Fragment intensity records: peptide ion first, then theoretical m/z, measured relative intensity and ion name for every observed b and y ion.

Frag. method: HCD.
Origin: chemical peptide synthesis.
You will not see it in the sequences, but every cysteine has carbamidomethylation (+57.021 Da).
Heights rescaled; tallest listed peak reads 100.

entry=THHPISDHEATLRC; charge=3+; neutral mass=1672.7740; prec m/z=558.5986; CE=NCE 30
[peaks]
179.048/8% y(1)
239.114/74% b(2)
335.150/3% y(2)
376.173/34% b(3)
394.688/4% b(7)^2
443.714/18% y(7)^2
448.234/4% y(3)
463.217/7% b(8)^2
473.226/2% b(4)
501.227/3% y(8)^2
527.739/10% b(9)^2
544.743/10% y(9)^2
549.281/10% y(4)
563.257/2% b(10)^2
601.285/6% y(10)^2
620.318/27% y(5)
649.812/100% y(11)^2
718.341/66% y(12)^2
749.361/22% y(6)
788.369/6% b(7)
886.420/6% y(7)
1001.447/3% y(8)
1088.479/9% y(9)
1201.563/5% y(10)

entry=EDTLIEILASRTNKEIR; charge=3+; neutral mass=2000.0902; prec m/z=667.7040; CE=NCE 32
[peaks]
175.119/5% y(1)
245.077/34% b(2)
288.203/14% y(2)
346.124/31% b(3)
417.246/1% y(3)
458.770/1% y(7)^2
459.209/11% b(4)
502.286/5% y(8)^2
537.804/15% y(9)^2
572.293/3% b(5)
594.346/22% y(10)^2
650.888/30% y(11)^2
659.383/1% y(5)
701.335/2% b(6)
715.410/96% y(12)^2
760.431/1% y(6)
771.952/100% y(13)^2
814.419/1% b(7)
828.494/42% y(14)^2
879.018/43% y(15)^2

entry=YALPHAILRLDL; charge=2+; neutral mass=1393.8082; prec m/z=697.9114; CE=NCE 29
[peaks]
132.102/2% y(1)
235.108/28% b(2)
247.129/1% y(2)
327.174/1% b(6)^2
348.192/6% b(3)
445.245/1% b(4)
475.793/26% y(8)^2
516.314/4% y(4)
518.309/2% b(9)^2
524.319/100% y(9)^2
574.851/2% b(10)^2
580.861/15% y(10)^2
582.303/3% b(5)
616.380/4% y(11)^2
629.398/6% y(5)
632.364/7% b(11)^2
653.341/3% b(6)
742.482/9% y(6)
766.425/2% b(7)
813.519/20% y(7)
879.509/1% b(8)
950.578/8% y(8)
1047.631/35% y(9)
1160.715/3% y(10)
1231.752/1% y(11)

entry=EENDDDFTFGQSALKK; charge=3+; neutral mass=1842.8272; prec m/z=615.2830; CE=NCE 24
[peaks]
147.113/4% y(1)
259.092/10% b(2)
273.684/4% y(5)^2
275.208/3% y(2)
337.713/1% y(6)^2
366.224/17% y(7)^2
388.292/2% y(3)
439.758/22% y(8)^2
459.329/1% y(4)
490.282/27% y(9)^2
546.361/4% y(5)
563.816/31% y(10)^2
621.330/44% y(11)^2
674.420/3% y(6)
678.843/69% y(12)^2
718.216/1% b(6)
731.441/14% y(7)
736.357/74% y(13)^2
793.378/100% y(14)^2
857.900/8% y(15)^2
878.509/13% y(8)
979.557/6% y(9)
1126.625/1% y(10)

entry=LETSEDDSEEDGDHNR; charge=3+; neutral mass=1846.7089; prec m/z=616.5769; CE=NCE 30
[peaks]
175.119/3% y(1)
243.134/52% b(2)
289.162/3% y(2)
344.182/8% b(3)
357.152/4% y(6)^2
421.673/4% y(7)^2
426.221/6% y(3)
529.710/4% y(9)^2
598.269/15% y(5)
644.737/14% y(11)^2
709.259/13% y(12)^2
713.296/21% y(6)
752.775/29% y(13)^2
803.298/100% y(14)^2
842.339/10% y(7)
867.820/17% y(15)^2
1058.413/4% y(9)

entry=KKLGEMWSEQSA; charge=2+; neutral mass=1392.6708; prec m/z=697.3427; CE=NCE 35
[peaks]
177.087/100% y(2)
257.197/32% b(2)
305.146/21% y(3)
370.281/23% b(3)
427.303/6% b(4)
480.752/11% b(8)^2
545.273/16% b(9)^2
556.345/25% b(5)
609.303/15% b(10)^2
652.819/10% b(11)^2
687.386/42% b(6)
873.465/52% b(7)
960.497/28% b(8)
1089.540/42% b(9)
1217.598/13% b(10)

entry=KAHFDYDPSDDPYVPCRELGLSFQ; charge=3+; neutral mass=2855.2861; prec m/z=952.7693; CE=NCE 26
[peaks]
147.076/31% y(1)
200.139/2% b(2)
294.145/19% y(2)
300.150/1% b(5)^2
337.198/4% b(3)
381.177/13% y(3)
484.267/5% b(4)
487.722/2% b(8)^2
494.261/2% y(4)
531.238/4% b(9)^2
551.282/4% y(5)
588.751/4% b(10)^2
599.294/9% b(5)
603.800/37% y(10)^2
646.265/34% b(11)^2
653.335/5% y(11)^2
694.791/57% b(12)^2
776.323/74% b(13)^2
783.393/5% y(13)^2
825.857/95% b(14)^2
874.384/2% b(15)^2
877.384/47% b(7)
949.510/3% y(8)
990.462/2% y(17)^2
1096.971/9% b(18)^2
1109.541/3% y(9)
1153.513/18% b(19)^2
1176.496/10% b(10)
1182.024/16% b(20)^2
1206.594/100% y(10)
1238.566/36% b(21)^2
1282.082/17% b(22)^2
1291.523/27% b(11)
1305.662/8% y(11)
1355.616/9% b(23)^2

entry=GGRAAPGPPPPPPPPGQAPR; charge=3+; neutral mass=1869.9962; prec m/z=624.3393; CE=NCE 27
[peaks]
255.643/1% b(6)^2
284.154/1% b(7)^2
332.680/44% b(8)^2
361.701/4% y(7)^2
381.206/100% b(9)^2
410.227/9% y(8)^2
413.226/5% b(5)
429.733/69% b(10)^2
458.754/21% y(9)^2
478.259/37% b(11)^2
507.280/31% y(10)^2
510.278/2% b(6)
526.785/14% b(12)^2
555.806/29% y(11)^2
567.300/28% b(7)
575.312/5% b(13)^2
604.333/35% y(12)^2
625.342/4% y(6)
652.859/11% y(13)^2
664.353/30% b(8)
722.394/12% y(7)
729.896/3% y(15)^2
761.405/16% b(9)
819.447/27% y(8)
858.458/9% b(10)
916.500/43% y(9)
955.511/4% b(11)
1013.553/38% y(10)
1052.564/1% b(12)
1110.605/18% y(11)
1207.658/3% y(12)

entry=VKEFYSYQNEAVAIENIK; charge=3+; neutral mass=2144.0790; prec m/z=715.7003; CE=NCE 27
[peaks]
147.113/4% y(1)
228.171/7% b(2)
344.205/3% y(6)^2
357.213/3% b(3)
374.240/8% y(3)
393.740/4% y(7)^2
503.282/20% y(4)
504.282/11% b(4)
523.253/9% b(8)^2
580.275/4% b(9)^2
616.366/33% y(5)
644.796/17% b(10)^2
667.345/16% b(5)
680.314/12% b(11)^2
687.404/100% y(6)
754.377/10% b(6)
786.472/58% y(7)
857.509/44% y(8)
917.440/9% b(7)
986.552/4% y(9)
1045.499/12% b(8)
1100.595/11% y(10)
1359.622/3% b(11)

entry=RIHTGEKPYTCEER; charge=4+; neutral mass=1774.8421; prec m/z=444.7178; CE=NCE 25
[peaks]
175.119/20% y(1)
204.129/69% b(3)^2
254.653/35% b(4)^2
270.192/24% b(2)
283.164/6% b(5)^2
297.121/16% y(4)^2
304.162/53% y(2)
307.175/4% b(8)^3
347.645/15% y(5)^2
347.685/7% b(6)^2
361.530/13% b(9)^3
395.212/12% b(10)^3
407.251/100% b(3)
411.733/12% b(7)^2
433.204/51% y(3)
448.556/12% b(11)^3
457.207/41% y(11)^3
460.259/3% b(8)^2
477.703/14% y(7)^2
491.570/12% b(12)^3
502.893/6% y(12)^3
508.299/2% b(4)
534.584/6% b(13)^3
540.588/1% y(13)^3
541.750/16% y(8)^2
541.791/10% b(9)^2
565.320/2% b(5)
592.315/7% b(10)^2
593.235/75% y(4)
606.272/11% y(9)^2
634.782/67% y(10)^2
672.330/4% b(11)^2
685.306/56% y(11)^2
694.282/43% y(5)
694.363/4% b(6)
736.851/4% b(12)^2
753.836/1% y(12)^2
822.458/2% b(7)
857.346/8% y(6)
954.399/33% y(7)
1082.494/1% y(8)

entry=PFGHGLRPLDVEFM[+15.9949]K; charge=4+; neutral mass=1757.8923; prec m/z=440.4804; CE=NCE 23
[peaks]
147.113/8% y(1)
220.108/15% b(4)^2
221.112/2% y(3)^2
245.128/4% b(2)
248.619/2% b(5)^2
294.148/6% y(2)
302.150/2% b(3)
325.856/2% b(9)^3
335.167/5% y(5)^2
364.198/52% b(10)^3
383.211/2% b(7)^2
384.202/1% y(9)^3
397.221/10% b(11)^3
431.738/6% b(8)^2
439.209/3% b(4)
440.904/42% y(11)^3
486.590/7% y(12)^3
488.280/6% b(9)^2
489.258/2% b(13)^3
505.598/10% y(13)^3
545.793/100% b(10)^2
554.620/56% y(14)^3
570.259/29% y(4)
595.327/40% b(11)^2
632.342/5% y(10)^2
659.849/29% b(12)^2
660.853/25% y(11)^2
669.328/9% y(5)
733.383/7% b(13)^2

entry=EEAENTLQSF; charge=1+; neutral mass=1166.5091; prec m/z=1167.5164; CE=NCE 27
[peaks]
166.086/18% y(1)
330.130/38% b(3)
381.177/55% y(3)
459.172/48% b(4)
573.215/33% b(5)
674.263/100% b(6)
787.347/91% b(7)
915.405/50% b(8)
1002.437/32% b(9)

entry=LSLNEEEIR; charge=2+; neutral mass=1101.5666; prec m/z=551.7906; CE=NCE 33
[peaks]
175.119/17% y(1)
201.123/38% b(2)
288.203/26% y(2)
314.207/1% b(3)
338.169/1% y(5)^2
395.190/2% y(6)^2
417.246/18% y(3)
428.250/2% b(4)
451.733/4% y(7)^2
495.249/1% y(8)^2
546.288/35% y(4)
557.293/1% b(5)
675.331/44% y(5)
789.374/100% y(6)
815.378/1% b(7)
902.458/56% y(7)
989.490/62% y(8)

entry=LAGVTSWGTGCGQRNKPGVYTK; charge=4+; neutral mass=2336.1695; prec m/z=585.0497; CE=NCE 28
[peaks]
147.113/7% y(1)
185.128/47% b(2)
242.150/29% b(3)
248.160/3% y(2)
332.687/3% y(6)^2
341.218/11% b(4)
522.600/5% y(14)^3
529.298/4% b(6)
541.607/13% y(15)^3
603.634/40% y(16)^3
632.644/23% y(17)^3
664.366/10% y(6)
666.327/81% y(18)^3
699.350/7% y(19)^3
704.362/4% y(12)^2
718.357/64% y(20)^3
732.872/21% y(13)^2
742.036/33% y(21)^3
783.396/13% y(14)^2
811.907/100% y(15)^2
904.947/43% y(16)^2
948.463/38% y(17)^2
998.987/27% y(18)^2